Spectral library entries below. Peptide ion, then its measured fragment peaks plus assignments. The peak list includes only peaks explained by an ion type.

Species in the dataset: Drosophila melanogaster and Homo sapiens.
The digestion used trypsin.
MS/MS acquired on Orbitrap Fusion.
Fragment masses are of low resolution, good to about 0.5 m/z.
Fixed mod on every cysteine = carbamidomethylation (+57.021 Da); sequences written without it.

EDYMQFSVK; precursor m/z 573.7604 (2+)
120.16 <16> imm. F / 129.12 <29> y1-H2O / 136.11 <100> imm. Y / 147.11 <33> y1
217.08 <12> a2 / 227.10 <17> b2-H2O / 229.13 <13> y2-NH3 / 245.07 <21> b2
333.21 <22> y3 / 390.05 <21> b3-H2O / 480.23 <36> y4 / 481.21 <9> y4 13C
590.33 <12> y5-H2O / 591.25 <25> y5-NH3 / 592.24 <8> y5-NH3 13C / 608.28 <40> y5
609.24 <11> y5 13C / 739.24 <38> y6 / 740.29 <11> y6 13C / 902.33 <19> y7
903.36 <10> y7 13C
Reliability: 99%

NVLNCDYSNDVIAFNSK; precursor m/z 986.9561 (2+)
120.02 <9> imm. F / 129.12 <11> y1-H2O / 136.07 <8> imm. Y / 147.07 <11> y1
186.11 <100> a2 / 214.13 <78> b2 / 234.11 <24> y2 / 327.15 <29> b3
331.11 <15> y3-NH3 / 348.15 <37> y3 / 495.19 <43> y4 / 549.19 <10> y5-NH3
566.20 <81> y5 / 567.14 <23> y5 13C / 584.18 <9> b5-NH3 / 601.12 <8> b5
679.32 <43> y6 / 680.33 <16> y6 13C / 880.56 <12> y15++ / 893.30 <16> y8
1007.34 <14> y9 / 1008.51 <8> y9 13C / 1094.39 <29> y10 / 1095.44 <14> y10 13C
Reliability: 99%